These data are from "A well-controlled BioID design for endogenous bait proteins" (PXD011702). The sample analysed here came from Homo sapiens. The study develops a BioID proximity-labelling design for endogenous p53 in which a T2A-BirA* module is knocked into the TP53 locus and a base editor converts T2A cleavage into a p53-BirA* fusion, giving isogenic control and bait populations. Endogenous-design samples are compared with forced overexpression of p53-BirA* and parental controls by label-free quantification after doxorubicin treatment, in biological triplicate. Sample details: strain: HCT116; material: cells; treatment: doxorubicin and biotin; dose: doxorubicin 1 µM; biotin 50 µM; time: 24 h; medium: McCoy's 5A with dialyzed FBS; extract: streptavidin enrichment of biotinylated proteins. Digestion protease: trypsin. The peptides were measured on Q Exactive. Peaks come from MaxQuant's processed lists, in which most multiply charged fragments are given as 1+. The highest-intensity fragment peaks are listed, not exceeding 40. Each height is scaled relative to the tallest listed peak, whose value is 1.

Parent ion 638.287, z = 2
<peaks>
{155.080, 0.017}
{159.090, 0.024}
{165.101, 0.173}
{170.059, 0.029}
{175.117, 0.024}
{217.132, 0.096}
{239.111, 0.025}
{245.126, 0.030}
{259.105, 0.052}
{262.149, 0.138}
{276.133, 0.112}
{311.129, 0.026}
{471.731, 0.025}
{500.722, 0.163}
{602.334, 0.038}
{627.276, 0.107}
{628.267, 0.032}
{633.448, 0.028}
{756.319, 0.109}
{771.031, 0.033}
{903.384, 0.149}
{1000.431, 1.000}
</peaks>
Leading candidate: FQPFESYDSR
Conf.: very high
Elemental formula: C58H78N14O19
Calculated monoisotopic mass: 1274.5568 Da
From protein: A-kinase anchor protein 8 (AKAP8, O43823)
Position in protein: 128-137
Organism: Homo sapiens
Residues the ladder does not order: F1-Q2, S6-D8
Fragment ions: 1000.43 y8 | 500.72 y8 2+ | 903.38 y7 | 262.15 y2 | 276.13 b2 | 756.32 y6 | 627.28 y5 | 259.11 b2-NH3 | 245.13 y2-NH3 | 175.12 y1